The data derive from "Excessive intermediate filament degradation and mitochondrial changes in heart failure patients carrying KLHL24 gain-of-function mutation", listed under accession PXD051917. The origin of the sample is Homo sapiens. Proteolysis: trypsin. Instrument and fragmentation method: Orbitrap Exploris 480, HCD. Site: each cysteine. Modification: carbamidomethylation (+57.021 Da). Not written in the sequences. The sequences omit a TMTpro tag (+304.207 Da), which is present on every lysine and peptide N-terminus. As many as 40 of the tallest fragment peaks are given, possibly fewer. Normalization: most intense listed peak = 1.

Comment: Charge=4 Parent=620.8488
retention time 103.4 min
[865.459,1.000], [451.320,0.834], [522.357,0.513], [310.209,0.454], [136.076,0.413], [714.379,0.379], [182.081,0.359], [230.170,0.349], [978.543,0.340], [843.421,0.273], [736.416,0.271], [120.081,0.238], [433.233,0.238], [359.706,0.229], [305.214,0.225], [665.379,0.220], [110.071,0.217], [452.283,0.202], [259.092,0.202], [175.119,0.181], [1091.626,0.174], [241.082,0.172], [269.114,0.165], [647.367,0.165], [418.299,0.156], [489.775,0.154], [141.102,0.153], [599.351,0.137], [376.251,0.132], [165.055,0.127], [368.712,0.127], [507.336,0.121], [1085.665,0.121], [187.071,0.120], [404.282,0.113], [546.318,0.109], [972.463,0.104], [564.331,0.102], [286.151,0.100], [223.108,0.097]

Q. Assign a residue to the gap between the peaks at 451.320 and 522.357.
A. Spacing 71.037 -> alanine (A), residue mass 71.037.

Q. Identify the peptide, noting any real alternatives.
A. ATSTAELLVQGEEEVPAK
Est. probability: 99%
Other contenders: none

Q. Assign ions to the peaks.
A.
int GE 187.07
int EE-18 241.08
int EE 259.09
tag ion 305.21
y3^2 310.21
b1 376.25
y1 451.32
y2 522.36
b3-18 546.32
b3 564.33
b4-18 647.37
b4 665.38
b5 736.42
b6 865.46
b7 978.54
b8 1091.63

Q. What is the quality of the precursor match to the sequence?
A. Compared with the calculated m/z (620.8489), the error amounts to -0.2 ppm.

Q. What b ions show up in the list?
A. b1, b3, b4, b5, b6, b7 and b8.

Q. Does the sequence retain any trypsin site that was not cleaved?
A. No.

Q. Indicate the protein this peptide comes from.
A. Titin (TTN, Q8WZ42), residues 185 to 202.